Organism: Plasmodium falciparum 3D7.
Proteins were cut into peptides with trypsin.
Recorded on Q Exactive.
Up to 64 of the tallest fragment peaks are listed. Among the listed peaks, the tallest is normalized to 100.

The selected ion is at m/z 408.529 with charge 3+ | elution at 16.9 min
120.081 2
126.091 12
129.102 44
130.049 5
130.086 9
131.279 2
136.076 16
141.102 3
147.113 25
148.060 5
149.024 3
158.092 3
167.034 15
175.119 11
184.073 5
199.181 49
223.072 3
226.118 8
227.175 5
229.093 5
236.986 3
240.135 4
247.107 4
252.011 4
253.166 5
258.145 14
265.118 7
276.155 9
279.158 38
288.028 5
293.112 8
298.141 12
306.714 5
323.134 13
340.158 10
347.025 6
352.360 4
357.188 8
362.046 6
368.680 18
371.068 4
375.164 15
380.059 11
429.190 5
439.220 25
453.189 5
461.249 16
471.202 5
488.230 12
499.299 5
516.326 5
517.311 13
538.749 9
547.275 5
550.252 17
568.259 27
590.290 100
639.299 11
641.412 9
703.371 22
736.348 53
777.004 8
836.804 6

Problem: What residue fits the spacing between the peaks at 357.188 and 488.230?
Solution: Gap 131.042: methionine (M), residue mass 131.040.

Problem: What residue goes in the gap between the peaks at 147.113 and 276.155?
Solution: The residue mass of glutamate (E) is 129.043, which matches the gap of 129.042.

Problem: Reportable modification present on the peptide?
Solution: No reportable modification.

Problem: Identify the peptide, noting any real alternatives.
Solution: NNKMPAEYEK - 99%

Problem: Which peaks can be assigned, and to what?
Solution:
| m/z | ion |
|---|---|
| 129.102 | y1-H2O |
| 130.086 | y1-NH3 |
| 136.076 | imm. Y |
| 147.113 | y1 |
| 229.093 | b2 |
| 258.145 | y2-H2O |
| 276.155 | y2 |
| 298.141 | int PAE |
| 340.158 | b3-NH3 |
| 357.188 | b3 |
| 368.680 | y6^2+ |
| 439.220 | y3 |
| 471.202 | b4-NH3 |
| 488.230 | b4 |
| 550.252 | y4-H2O |
| 568.259 | y4 |
| 639.299 | y5 |
| 736.348 | y6 |